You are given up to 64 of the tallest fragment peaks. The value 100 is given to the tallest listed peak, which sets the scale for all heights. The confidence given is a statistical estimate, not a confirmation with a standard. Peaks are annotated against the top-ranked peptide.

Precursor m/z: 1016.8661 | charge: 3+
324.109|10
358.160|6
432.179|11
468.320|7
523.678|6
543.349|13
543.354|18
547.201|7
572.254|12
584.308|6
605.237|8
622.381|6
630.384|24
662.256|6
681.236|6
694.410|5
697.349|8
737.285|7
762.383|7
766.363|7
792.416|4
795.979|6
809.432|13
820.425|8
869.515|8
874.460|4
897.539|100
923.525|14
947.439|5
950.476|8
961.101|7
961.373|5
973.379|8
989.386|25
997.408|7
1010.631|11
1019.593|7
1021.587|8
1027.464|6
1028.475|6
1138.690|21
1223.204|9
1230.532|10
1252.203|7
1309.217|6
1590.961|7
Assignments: 358.160 int EID | 432.179 b3 | 468.320 int LLQL | 543.349 y5 | 547.201 b4 | 630.384 y6 | 694.410 int PELLQL | 795.979 y15++ | 897.539 y9 | 989.386 b9 | 1010.631 y10 | 1021.587 y19-H2O++ | 1138.690 y11 | 1223.204 y23++ | 1230.532 b11 | 1309.217 y25++ | 1590.961 y15
ID: [+42.0106]-M[+15.9949]EIDGGNDVQILDPELLQLPGLSPVSLK
Reliability: 90%
Modifications: acetylation on the N-terminus and oxidation on M1
Share of listed intensity explained: 55%
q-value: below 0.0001

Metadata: Derived from Arabidopsis thaliana. Sample conditions: extract: IgG bead affinity purification, in-gel tryptic digest. Digestion was done with trypsin. Acquisition was done on maXis.